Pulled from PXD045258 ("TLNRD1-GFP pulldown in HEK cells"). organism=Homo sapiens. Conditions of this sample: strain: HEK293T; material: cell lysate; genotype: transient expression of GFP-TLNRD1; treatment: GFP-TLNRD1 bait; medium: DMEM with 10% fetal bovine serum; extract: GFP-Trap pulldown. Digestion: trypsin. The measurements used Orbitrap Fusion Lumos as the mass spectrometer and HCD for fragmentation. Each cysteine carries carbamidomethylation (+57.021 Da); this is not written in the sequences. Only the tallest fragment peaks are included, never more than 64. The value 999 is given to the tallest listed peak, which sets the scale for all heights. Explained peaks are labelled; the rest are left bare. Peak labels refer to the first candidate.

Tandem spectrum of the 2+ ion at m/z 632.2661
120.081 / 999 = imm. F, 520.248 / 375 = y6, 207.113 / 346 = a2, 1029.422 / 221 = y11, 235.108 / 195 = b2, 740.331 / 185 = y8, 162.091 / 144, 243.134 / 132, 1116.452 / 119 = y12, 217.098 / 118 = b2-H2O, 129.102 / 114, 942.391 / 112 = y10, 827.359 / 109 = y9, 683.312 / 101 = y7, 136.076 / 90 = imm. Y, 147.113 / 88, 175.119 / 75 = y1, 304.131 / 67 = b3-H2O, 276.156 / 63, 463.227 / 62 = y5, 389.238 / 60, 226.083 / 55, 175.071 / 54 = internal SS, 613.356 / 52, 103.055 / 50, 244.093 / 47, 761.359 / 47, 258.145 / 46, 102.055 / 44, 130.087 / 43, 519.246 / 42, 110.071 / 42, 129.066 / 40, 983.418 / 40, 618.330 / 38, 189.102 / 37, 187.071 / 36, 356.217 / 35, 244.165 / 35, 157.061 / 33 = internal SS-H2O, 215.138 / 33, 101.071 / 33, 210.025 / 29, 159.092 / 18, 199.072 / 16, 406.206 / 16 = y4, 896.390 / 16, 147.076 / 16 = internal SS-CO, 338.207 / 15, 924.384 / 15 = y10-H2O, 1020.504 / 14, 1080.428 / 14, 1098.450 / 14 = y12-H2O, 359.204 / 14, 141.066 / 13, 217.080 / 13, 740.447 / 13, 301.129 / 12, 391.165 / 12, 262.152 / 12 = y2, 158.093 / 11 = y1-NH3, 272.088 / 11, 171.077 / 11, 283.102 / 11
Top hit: FSSS[Formyl]SGYGGGSSR
Estimated confidence: 0.80
Alternative assignments: FSSSS[Formyl]GYGGGSSR, 0.10
Too few site-determining ions to place the modification firmly.
Taxon: Homo sapiens; Precursor neutral mass: 1262.518 Da